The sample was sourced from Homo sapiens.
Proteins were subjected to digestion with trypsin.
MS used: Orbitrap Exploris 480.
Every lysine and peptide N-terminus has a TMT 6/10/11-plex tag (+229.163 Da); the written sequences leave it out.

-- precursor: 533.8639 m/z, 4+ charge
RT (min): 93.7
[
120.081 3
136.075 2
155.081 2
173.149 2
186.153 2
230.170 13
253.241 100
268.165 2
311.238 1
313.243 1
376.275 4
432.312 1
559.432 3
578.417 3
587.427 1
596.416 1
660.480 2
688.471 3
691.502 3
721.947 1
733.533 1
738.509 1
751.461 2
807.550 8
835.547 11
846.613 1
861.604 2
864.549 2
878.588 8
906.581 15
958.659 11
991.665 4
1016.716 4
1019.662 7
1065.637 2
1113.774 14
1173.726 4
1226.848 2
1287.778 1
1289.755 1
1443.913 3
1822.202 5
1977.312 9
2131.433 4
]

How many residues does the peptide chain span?
It has 11 residues.

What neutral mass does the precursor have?
Taking the proton mass 1.00728 off the m/z and then multiplying by 4 gives 2131.426 Da.

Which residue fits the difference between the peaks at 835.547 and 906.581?
Gap of 71.034 observed, consistent with residue mass 71.037 for alanine (A).

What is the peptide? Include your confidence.
KTFALPGIIKK, probability 99%

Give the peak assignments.
Imm-F	120.081
cleaved tag	230.170
int LPG	268.165
y(1)	376.275
a(1)	559.432
b(1)	587.427
a(2)	660.480
b(2)	688.471
y(2)	733.533
int PGIIK	738.509
a(3)	807.550
b(3)	835.547
y(3)	846.613
a(4)	878.588
b(4)	906.581
a(5)	991.665
y(5)	1016.716
b(5)	1019.662
y(6)	1113.774
b(7)	1173.726
y(7)	1226.848

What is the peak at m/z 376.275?
The ion y(1) accounts for m/z 376.275: the last residue (K), charge 1+.

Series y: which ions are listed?
y1, y2, y3, y5, y6 and y7.